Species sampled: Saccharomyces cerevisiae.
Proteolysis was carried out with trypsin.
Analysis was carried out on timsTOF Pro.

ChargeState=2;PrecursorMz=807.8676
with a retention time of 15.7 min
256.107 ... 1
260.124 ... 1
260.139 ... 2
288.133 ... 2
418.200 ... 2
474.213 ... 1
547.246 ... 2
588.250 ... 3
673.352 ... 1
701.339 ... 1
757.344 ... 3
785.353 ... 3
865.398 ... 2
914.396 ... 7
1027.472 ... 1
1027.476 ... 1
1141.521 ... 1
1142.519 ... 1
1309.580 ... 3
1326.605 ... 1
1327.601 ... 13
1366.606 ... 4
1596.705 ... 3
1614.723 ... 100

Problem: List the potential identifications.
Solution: TWWNIETHENER - confident, 99%

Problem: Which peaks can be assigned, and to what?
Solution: 418.200: y3, 547.246: y4, 785.353: y6, 914.396: y7, 1027.476: y8, 1141.521: y9, 1327.601: y10, 757.344: y11 2+, 288.133: b2, 474.213: b3, 588.250: b4, 701.339: b5, 1309.580: y10-H2O, 260.139: a2, 1614.723: precursor, 1142.519: y9 iso1

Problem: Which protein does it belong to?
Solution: Dolichyl-phosphate-mannose--protein mannosyltransferase 2 (PMT2, P31382), residues 522 to 533; it is shared, with other genes numbering 1.